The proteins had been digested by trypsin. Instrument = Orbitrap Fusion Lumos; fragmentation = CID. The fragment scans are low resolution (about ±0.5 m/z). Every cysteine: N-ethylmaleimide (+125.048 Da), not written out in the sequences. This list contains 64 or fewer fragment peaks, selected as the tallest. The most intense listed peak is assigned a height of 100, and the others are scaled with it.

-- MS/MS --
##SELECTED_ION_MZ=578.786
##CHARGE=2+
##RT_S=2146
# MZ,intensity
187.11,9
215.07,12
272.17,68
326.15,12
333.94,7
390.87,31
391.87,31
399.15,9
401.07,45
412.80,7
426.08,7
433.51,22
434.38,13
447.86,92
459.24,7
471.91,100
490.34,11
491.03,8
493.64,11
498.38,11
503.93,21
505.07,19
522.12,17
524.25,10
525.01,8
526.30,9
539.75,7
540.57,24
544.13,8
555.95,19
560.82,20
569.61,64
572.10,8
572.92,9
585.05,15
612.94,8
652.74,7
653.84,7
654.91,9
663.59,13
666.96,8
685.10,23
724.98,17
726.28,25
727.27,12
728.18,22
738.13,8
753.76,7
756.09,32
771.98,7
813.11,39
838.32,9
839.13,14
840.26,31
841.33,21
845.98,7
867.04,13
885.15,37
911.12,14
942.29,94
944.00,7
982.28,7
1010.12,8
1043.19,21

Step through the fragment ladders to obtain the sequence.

Precursor record: m/z 578.786 | charge 2+ | neutral mass 1155.557 Da.

y ladder (C-terminus first), start = water + proton (19.018):
y2 272.17: +253.15 = a gap that could be P + R
y3 401.07: +128.90 = E
y4 471.91: +70.84 = A
y5 585.05: +113.14 = L/I
y6 813.11: +228.06 = C(+125.05)
y7 942.29: +129.18 = E
y8 1043.19: +100.90 = T
Subtract the last y ion from the whole peptide (MH+): 113.37 = L/I

b ions read from the N-terminal end; the starting point is a proton (1.007):
b2 215.07: +214.06 = a gap that could be D + V, or L/I + T
b4 572.10: +357.03 = a gap that could be C(+125.05) + E
b5 685.10: +113.00 = L/I
b6 756.09: +70.99 = A
b7 885.15: +129.06 = E
b8 982.28: +97.13 = P
From the last b ion to the whole peptide (MH+ - H2O): 156.27 = R

Spectrum assigned to LTECIAEPR (calc. 1155.559 Da). The masses do not tell L from I, so that choice is not read from the ladders.

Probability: 99%
Fragment annotation:
| m/z | ion |
|---|---|
| 471.91 | y4 |
| 942.29 | y7 |
| 272.17 | y2 |
| 569.61 | prec-H2O++ |
| 401.07 | y3 |
| 813.11 | y6 |
| 885.15 | b7 |
| 756.09 | b6 |
| 685.10 | b5 |
| 1043.19 | y8 |
| 522.12 | y8++ |
| 585.05 | y5 |
| 867.04 | b7-H2O |
| 215.07 | b2 |
| 187.11 | a2 |
| 738.13 | b6-H2O |
| 666.96 | b5-H2O |
| 544.13 | a4 |
| 572.10 | b4 |
| 982.28 | b8 |